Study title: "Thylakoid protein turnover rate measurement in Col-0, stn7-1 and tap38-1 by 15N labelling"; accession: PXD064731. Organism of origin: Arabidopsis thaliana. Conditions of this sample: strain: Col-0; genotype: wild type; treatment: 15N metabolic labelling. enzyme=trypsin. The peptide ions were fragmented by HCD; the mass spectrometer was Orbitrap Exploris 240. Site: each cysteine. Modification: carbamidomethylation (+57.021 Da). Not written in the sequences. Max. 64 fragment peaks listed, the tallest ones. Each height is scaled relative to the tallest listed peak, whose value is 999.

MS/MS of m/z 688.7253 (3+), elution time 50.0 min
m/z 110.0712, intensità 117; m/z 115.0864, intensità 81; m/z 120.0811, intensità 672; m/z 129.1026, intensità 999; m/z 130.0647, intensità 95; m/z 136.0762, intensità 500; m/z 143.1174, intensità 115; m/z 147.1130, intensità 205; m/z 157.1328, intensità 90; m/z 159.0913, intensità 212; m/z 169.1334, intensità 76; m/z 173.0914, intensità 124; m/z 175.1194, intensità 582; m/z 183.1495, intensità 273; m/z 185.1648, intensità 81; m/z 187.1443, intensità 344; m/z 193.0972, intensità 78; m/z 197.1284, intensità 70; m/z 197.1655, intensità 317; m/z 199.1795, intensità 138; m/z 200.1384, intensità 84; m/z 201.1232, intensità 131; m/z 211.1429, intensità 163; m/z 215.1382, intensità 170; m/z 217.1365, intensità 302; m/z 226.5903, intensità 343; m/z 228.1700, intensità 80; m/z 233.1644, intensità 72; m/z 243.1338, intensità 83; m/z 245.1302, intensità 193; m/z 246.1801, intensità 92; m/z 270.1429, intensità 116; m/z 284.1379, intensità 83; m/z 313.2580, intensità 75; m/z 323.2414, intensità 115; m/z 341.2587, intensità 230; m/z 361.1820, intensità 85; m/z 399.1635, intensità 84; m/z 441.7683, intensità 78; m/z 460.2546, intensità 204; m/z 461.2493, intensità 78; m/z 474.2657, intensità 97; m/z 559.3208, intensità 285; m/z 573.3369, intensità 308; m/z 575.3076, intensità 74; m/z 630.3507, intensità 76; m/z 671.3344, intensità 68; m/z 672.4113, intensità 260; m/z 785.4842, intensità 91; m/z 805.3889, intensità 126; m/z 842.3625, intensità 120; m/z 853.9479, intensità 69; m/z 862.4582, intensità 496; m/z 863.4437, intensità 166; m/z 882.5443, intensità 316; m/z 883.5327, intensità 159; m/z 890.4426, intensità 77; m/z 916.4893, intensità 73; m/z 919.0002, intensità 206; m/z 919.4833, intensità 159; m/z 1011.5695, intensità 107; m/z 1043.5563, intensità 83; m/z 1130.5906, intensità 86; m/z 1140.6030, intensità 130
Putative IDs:
1. KVLPWDGKEEPLLVVADR, probability 99%
Calculated mass: 2063.1415 Da; Precursor error: +6.1 ppm; Precursor neutral mass: 2063.154 Da
Peak assignments: immonium W (159.0913) | y_1 (175.1194) | b_2-NH3 (211.1429) | b_2 (228.1700) | a_3 (313.2580) | b_3-H2O (323.2414) | b_3 (341.2587) | y_3 (361.1820) | y_8²⁺ (441.7683) | y_4 (460.2546) | y_5 (559.3208) | y_15³⁺ (575.3076) | y_6 (672.4113) | y_7 (785.4842) | y_15-NH3²⁺ (853.9479) | y_15²⁺ (862.4582) | y_8 (882.5443) | y_16²⁺ (919.0002) | y_9 (1011.5695)